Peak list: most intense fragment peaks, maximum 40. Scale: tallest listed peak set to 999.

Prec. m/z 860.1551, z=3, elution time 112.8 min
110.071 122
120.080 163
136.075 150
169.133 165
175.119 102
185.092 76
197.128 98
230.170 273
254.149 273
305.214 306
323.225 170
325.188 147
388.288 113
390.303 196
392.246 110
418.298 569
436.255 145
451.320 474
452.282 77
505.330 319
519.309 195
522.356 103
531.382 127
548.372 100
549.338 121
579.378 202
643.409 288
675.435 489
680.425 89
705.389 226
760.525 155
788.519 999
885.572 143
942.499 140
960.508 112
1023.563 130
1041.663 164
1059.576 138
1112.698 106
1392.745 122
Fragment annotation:
y1 +K[+304.2071]	451.320
y2 +A	522.356
y3 +G	579.378
y4 +T	680.425
b1 +[+304.2071]-I	418.298
b2 +S	505.330
b4 +LG	675.435
b5 +L	788.519
b6 +P	885.572
b8 +VG	1041.663
b9 +A	1112.698
a1	390.303
a5	760.525
internal PV-28	169.133
internal PV	197.128
internal PVG	254.149
internal PVGA	325.188
intact tag	305.214
Candidates, best first:
1. [+304.2071]-ISLGLPVGAVINC[+57.0215]ADNTGAK[+304.2071], 99%
Modifications: a TMTpro tag on the N-terminus, carbamidomethylation on C13 and a TMTpro tag on K20; Chemical formula: C100[13C]14H194N26[15N]4O34S; Calculated monoisotopic mass: 2577.4446 Da; Matched intensity: 61%; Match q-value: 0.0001; Source protein: Large ribosomal subunit protein uL14 (Rpl23, P62830); Organism: Mus musculus; Measured neutral mass: 2577.443 Da

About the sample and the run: Taxon: Mus musculus. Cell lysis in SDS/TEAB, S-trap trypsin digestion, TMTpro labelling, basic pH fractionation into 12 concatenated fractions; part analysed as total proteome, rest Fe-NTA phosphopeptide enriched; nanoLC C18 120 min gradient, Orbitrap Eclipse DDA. Recorded for this sample: material: chondrocytes; extract: total protein (unenriched); fraction: 07. Protein digestion was performed with trypsin.